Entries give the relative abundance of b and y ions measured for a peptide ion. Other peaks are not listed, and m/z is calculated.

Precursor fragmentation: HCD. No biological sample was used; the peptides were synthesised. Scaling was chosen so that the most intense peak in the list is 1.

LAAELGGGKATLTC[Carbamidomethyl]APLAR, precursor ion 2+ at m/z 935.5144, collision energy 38
1073.577 [1.000] [y10]
1372.737 [0.954] [y14]
185.128 [0.785] [b2]
788.408 [0.614] [y7]
1002.540 [0.611] [y9]
256.166 [0.610] [b3]
456.293 [0.414] [y4]
385.208 [0.410] [b4]
901.492 [0.399] [y8]
1315.715 [0.338] [y13]
687.361 [0.292] [y6]
175.119 [0.279] [y1]
1485.821 [0.252] [y15]
527.330 [0.232] [y5]
1258.694 [0.229] [y12]
1201.672 [0.175] [y11]
743.414 [0.152] [y15^2]
843.454 [0.128] [y17^2]
878.972 [0.099] [y18^2]
868.489 [0.096] [b10]
686.872 [0.046] [y14^2]
246.156 [0.038] [y2]
807.935 [0.029] [y16^2]

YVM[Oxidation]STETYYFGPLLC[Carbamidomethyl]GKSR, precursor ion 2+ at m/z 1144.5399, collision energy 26
987.540 [1.000] [y9]
1297.672 [0.706] [y11]
1134.609 [0.565] [y10]
1013.474 [0.542] [y17^2]
930.519 [0.426] [y8]
607.298 [0.303] [y5]
1460.735 [0.275] [y12]
1154.471 [0.266] [b9]
410.174 [0.261] [b3]
1301.539 [0.143] [b10]
1013.968 [0.135] [b17^2]
1561.783 [0.117] [y13]
447.267 [0.109] [y4]
720.382 [0.094] [y6]
262.151 [0.088] [y2]

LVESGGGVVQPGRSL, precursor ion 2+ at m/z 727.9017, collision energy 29
529.309 [1.000] [y5]
213.160 [0.411] [b2]
1113.601 [0.389] [y12]
657.368 [0.387] [y6]
756.436 [0.378] [y7]
1242.644 [0.378] [y13]
1026.569 [0.263] [y11]
969.548 [0.169] [y10]
912.526 [0.116] [y9]
342.202 [0.105] [b3]
699.367 [0.103] [b8]
600.299 [0.069] [b7]
855.505 [0.066] [y8]
671.360 [0.054] [y14^2]
798.436 [0.045] [b9]
432.257 [0.035] [y4]
926.494 [0.034] [b10]
429.234 [0.032] [b4]
621.826 [0.022] [y13^2]
1341.712 [0.016] [y14]
375.235 [0.015] [y3]
486.256 [0.013] [b5]
662.354 [0.012] [b14^2]
543.277 [0.011] [b6]
219.134 [0.010] [y2]
557.304 [0.007] [y12^2]
618.838 [0.004] [b13^2]

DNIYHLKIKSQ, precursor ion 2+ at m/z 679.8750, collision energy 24
234.108 [1.000] [y2]
147.076 [0.747] [y1]
230.077 [0.594] [b2]
343.161 [0.593] [b3]
853.525 [0.588] [y7]
362.203 [0.572] [y3]
606.840 [0.566] [b10^2]
563.324 [0.500] [b9^2]
622.362 [0.474] [y10^2]
603.382 [0.472] [y5]
508.798 [0.431] [y8^2]
716.466 [0.423] [y6]
756.367 [0.408] [b6]
997.547 [0.358] [b8]
643.283 [0.357] [b5]
1125.641 [0.347] [b9]
1016.589 [0.310] [y8]
475.287 [0.268] [y4]
565.340 [0.247] [y9^2]
884.462 [0.246] [b7]
427.266 [0.213] [y7^2]
506.225 [0.100] [b4]

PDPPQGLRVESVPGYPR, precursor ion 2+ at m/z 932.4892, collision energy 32
826.449 [1.000] [y15^2]
775.410 [0.014] [y7]
589.309 [0.013] [y5]
272.172 [0.013] [y2]
175.119 [0.009] [y1]
777.923 [0.007] [y14^2]
1003.521 [0.006] [y9]
904.452 [0.005] [y8]
213.087 [0.003] [b2]
688.378 [0.002] [y6]
1592.807 [0.002] [b15]
729.397 [0.001] [y13^2]
580.315 [0.001] [y10^2]

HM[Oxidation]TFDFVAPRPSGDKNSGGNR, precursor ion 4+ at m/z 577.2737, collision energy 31
490.237 [1.000] [y5]
604.280 [0.571] [y6]
671.335 [0.511] [y13^2]
706.853 [0.486] [y14^2]
403.205 [0.460] [y4]
756.387 [0.376] [y15^2]
568.272 [0.346] [b15^3]
795.313 [0.321] [b6]
648.245 [0.291] [b5]
887.435 [0.270] [y17^2]
787.856 [0.265] [b14^2]
285.102 [0.205] [b2]
851.904 [0.189] [b15^2]
606.286 [0.185] [b16^3]
732.375 [0.183] [y7]
829.922 [0.177] [y16^2]
175.119 [0.157] [y1]
366.691 [0.141] [y7^2]
553.617 [0.136] [y16^3]
894.381 [0.112] [b7]
635.297 [0.101] [b17^3]
960.969 [0.094] [y18^2]
730.343 [0.082] [b13^2]
658.316 [0.082] [b11^2]
346.183 [0.066] [y3]
654.304 [0.061] [b18^3]
283.139 [0.059] [y8^3]
302.644 [0.055] [y6^2]
468.224 [0.041] [b12^3]
245.622 [0.035] [y5^2]

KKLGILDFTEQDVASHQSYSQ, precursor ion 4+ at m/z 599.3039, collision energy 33
147.076 [1.000] [y1]
234.108 [0.502] [y2]
694.875 [0.251] [b12^2]
129.102 [0.245] [b2^2]
573.332 [0.133] [b10^2]
540.387 [0.115] [b5]
768.498 [0.093] [b7]
637.361 [0.079] [b11^2]
508.811 [0.077] [b9^2]
257.197 [0.071] [b2]
666.681 [0.070] [b18^3]
384.753 [0.069] [b7^2]
653.471 [0.056] [b6]
637.671 [0.054] [b17^3]
744.409 [0.054] [b13^2]
370.281 [0.053] [b3]
999.518 [0.051] [b18^2]
915.566 [0.047] [b8]
458.287 [0.042] [b8^2]
836.353 [0.037] [y7]
907.390 [0.034] [y8]
891.973 [0.032] [b16^2]
1016.614 [0.028] [b9]
1145.656 [0.025] [b10]
749.321 [0.023] [y6]
956.002 [0.022] [b17^2]
427.303 [0.018] [b4]
397.172 [0.018] [y3]
594.984 [0.016] [b16^3]
779.927 [0.015] [b14^2]
327.239 [0.015] [b6^2]
454.199 [0.013] [y8^2]
612.262 [0.010] [y5]
1081.050 [0.009] [b19^2]
871.369 [0.008] [y15^2]
750.046 [0.008] [b20^3]
270.697 [0.007] [b5^2]

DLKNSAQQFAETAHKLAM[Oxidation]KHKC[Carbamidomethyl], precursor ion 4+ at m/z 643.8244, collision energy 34
179.048 [1.000] [y1]
770.890 [0.372] [y13^2]
307.143 [0.308] [y2]
629.325 [0.303] [b6]
844.424 [0.281] [y14^2]
229.118 [0.213] [b2]
444.202 [0.194] [y3]
670.850 [0.192] [y11^2]
735.371 [0.191] [y12^2]
558.288 [0.175] [b5]
757.384 [0.158] [b7]
379.196 [0.153] [b7^2]
584.808 [0.114] [y9^2]
620.326 [0.112] [y10^2]
885.442 [0.104] [b8]
443.225 [0.089] [b8^2]
903.454 [0.085] [y7]
315.166 [0.079] [b6^2]
471.256 [0.073] [b4]
572.297 [0.071] [y4]
563.285 [0.070] [y14^3]
514.262 [0.068] [y13^3]
790.370 [0.064] [y6]
908.453 [0.059] [y15^2]
719.333 [0.048] [y5]
516.278 [0.045] [y8^2]
605.971 [0.040] [y15^3]
557.281 [0.037] [b15^3]
357.213 [0.036] [b3]
1031.549 [0.035] [y8]
516.759 [0.034] [b9^2]
835.418 [0.033] [b15^2]
672.336 [0.031] [y17^3]
447.569 [0.016] [y11^3]
279.648 [0.014] [b5^2]

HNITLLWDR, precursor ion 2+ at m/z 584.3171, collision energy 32
1030.568 [1.000] [y8]
252.109 [0.790] [b2]
916.525 [0.773] [y7]
803.441 [0.575] [y6]
175.119 [0.332] [y1]
365.193 [0.185] [b3]
702.393 [0.172] [y5]
589.309 [0.143] [y4]
476.225 [0.103] [y3]
692.409 [0.053] [b6]
579.325 [0.050] [b5]
993.515 [0.040] [b8]
466.241 [0.039] [b4]
290.146 [0.034] [y2]
878.488 [0.008] [b7]

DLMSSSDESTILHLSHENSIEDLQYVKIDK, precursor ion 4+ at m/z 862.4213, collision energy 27
229.118 [1.000] [b2]
1029.842 [0.792] [y27^3]
1073.522 [0.375] [y28^3]
1000.831 [0.323] [y26^3]
971.821 [0.292] [y25^3]
360.159 [0.242] [b3]
1084.553 [0.096] [y18^2]
1141.095 [0.087] [y19^2]
503.319 [0.085] [y4]
447.191 [0.083] [b4]
942.810 [0.082] [y24^3]
893.509 [0.080] [y7]
904.468 [0.078] [y23^3]
1024.820 [0.074] [b27^3]
1250.663 [0.072] [y10]
375.224 [0.071] [y3]
147.113 [0.068] [y1]
959.481 [0.067] [y16^2]
861.454 [0.064] [y22^3]
847.436 [0.063] [y14^2]
1016.023 [0.062] [y17^2]
765.451 [0.061] [y6]
915.965 [0.055] [y15^2]
1121.620 [0.046] [y9]
1006.593 [0.046] [y8]
262.140 [0.046] [y2]
1197.637 [0.045] [y20^2]
1291.677 [0.035] [y22^2]
602.387 [0.031] [y5]
832.443 [0.028] [y21^3]
782.914 [0.026] [y13^2]

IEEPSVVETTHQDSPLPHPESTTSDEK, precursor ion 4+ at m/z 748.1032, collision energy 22
873.412 [1.000] [y24^3]
243.134 [0.573] [b2]
916.426 [0.482] [y25^3]
372.177 [0.310] [b3]
779.028 [0.189] [y21^3]
959.440 [0.139] [y26^3]
746.005 [0.095] [y20^3]
762.862 [0.066] [y14^2]
841.061 [0.063] [y23^3]
276.155 [0.058] [y2]
614.278 [0.032] [y11^2]
993.437 [0.029] [y9]
812.050 [0.029] [y22^3]
702.991 [0.025] [y19^3]
905.419 [0.018] [b25^3]
497.222 [0.017] [y9^2]
884.405 [0.017] [y16^2]
719.346 [0.016] [y13^2]
669.308 [0.012] [y18^3]
1118.504 [0.011] [y20^2]
635.626 [0.011] [y17^3]
1227.549 [0.011] [y11]
1168.038 [0.009] [y21^2]
666.325 [0.008] [b18^3]
147.113 [0.008] [y1]
825.386 [0.007] [b15^2]
733.344 [0.007] [b13^2]
1053.982 [0.007] [y19^2]
754.398 [0.006] [b7]
820.376 [0.006] [y15^2]
767.342 [0.006] [y7]